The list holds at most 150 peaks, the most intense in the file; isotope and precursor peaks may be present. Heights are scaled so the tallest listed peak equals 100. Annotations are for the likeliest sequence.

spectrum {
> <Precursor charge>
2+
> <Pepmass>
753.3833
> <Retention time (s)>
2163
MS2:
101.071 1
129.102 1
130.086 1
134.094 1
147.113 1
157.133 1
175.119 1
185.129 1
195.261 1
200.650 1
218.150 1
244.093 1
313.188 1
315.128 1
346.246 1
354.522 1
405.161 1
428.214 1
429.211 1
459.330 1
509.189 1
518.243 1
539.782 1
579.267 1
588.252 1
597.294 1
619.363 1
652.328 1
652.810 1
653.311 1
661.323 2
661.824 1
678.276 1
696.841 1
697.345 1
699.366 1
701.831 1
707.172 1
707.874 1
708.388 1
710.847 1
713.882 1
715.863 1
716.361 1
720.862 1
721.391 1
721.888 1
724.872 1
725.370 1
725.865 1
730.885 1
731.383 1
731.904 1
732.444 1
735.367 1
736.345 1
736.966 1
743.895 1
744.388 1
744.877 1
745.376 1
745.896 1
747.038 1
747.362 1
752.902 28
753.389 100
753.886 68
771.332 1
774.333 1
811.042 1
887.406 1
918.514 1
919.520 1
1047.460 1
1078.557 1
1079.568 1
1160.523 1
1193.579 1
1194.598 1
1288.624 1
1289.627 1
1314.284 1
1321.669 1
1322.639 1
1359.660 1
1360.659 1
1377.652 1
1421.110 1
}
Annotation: y1 +K at 147.113, y2 +A at 218.150, y3 +K at 346.246, y4 +L at 459.330, y5 +C(+57.02) at 619.363, y6 +L at 732.444, y7 +W at 918.514, y8 +C(+57.02) at 1078.557, y8^2 at 539.782, y9 +D at 1193.579, y9^2 at 597.294, y10^2 +Q at 661.323, y11^2 +A at 696.841, b2 +LA at 185.129, b3 +Q at 313.188, b4 +D at 428.214, b5 +C(+57.02) at 588.252, b6 +W at 774.333, b7 +L at 887.406, b9 +C(+57.02)L at 1160.523, b10 +K at 1288.624, b11 +A at 1359.660, y1-H2O at 129.102, y1-NH3 at 130.086, y10-H2O^2 at 652.328, y10-NH3^2 at 652.810, a2 at 157.133, prec-H2O^2 at 744.388, prec-NH3^2 at 744.877, prec^2 at 753.389, QD internal at 244.093, AQD internal at 315.128, imm. Q at 101.071, y10-NH3^2 M+1 at 653.311, y10^2 M+1 at 661.824, y11^2 M+1 at 697.345, prec-NH3^2 M+1 at 745.376, prec^2 M+1 at 753.886, y7 M+1 at 919.520, y8 M+1 at 1079.568, b10 M+1 at 1289.627, b11 M+1 at 1360.659
Possible sequences:
  LAQDC(+57.02)WLC(+57.02)LKAK: 0.99
Modified residues: carbamidomethylation on C5 and carbamidomethylation on C8
Calculated mass: 1504.7530 Da
Intensity explained: 83%
Precursor neutral mass: 1504.752 Da
Order not fixed by the main ion series: none

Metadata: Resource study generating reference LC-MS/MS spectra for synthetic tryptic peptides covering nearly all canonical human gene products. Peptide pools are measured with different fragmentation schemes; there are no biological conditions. Conditions of this sample: run type: standard. Fragmentation was done with HCD. These are synthetic peptides, not a digest.